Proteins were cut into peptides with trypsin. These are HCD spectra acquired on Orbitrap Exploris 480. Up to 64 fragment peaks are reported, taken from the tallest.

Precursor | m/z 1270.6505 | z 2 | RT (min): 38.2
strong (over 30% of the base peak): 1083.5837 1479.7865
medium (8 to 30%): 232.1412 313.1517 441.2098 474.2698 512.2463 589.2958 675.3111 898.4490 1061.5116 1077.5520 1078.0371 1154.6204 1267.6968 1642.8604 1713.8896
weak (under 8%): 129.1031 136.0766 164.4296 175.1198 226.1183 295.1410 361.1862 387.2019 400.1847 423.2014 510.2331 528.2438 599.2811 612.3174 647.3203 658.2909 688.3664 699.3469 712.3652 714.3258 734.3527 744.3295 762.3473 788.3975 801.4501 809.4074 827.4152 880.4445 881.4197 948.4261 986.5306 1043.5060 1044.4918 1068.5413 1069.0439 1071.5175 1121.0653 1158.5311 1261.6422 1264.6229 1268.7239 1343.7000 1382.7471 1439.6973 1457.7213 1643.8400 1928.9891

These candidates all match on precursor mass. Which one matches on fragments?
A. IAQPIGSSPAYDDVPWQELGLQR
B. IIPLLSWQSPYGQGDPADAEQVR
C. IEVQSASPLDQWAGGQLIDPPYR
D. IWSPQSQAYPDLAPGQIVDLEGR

Answer D: IWSPQSQAYPDLAPGQIVDLEGR.

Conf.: 0.99
Assignments: 136.0766 immonium Y, 175.1198 y1, 226.1183 internal PQ, 232.1412 y2, 295.1410 internal SPQ-H2O, 313.1517 internal SPQ, 361.1862 y3, 387.2019 b3, 400.1847 internal SPQS, 441.2098 internal PQSQ, 474.2698 y4, 512.2463 internal PQSQA, 589.2958 y5, 612.3174 b5, 675.3111 internal PQSQAY, 688.3664 y6, 699.3469 b6, 801.4501 y7, 809.4074 b7-H2O, 827.4152 b7, 880.4445 b8-H2O, 881.4197 b8-NH3, 898.4490 b8, 986.5306 y9, 1043.5060 b9-H2O, 1044.4918 b9-NH3, 1061.5116 b9, 1068.5413 y20-H2O^2, 1069.0439 y20-NH3^2, 1077.5520 y20^2, 1083.5837 y10, 1121.0653 y21^2, 1154.6204 y11, 1261.6422 prec-H2O^2, 1267.6968 y12, 1382.7471 y13, 1439.6973 b13-H2O, 1457.7213 b13, 1479.7865 y14, 1642.8604 y15, 1713.8896 y16, 1928.9891 y18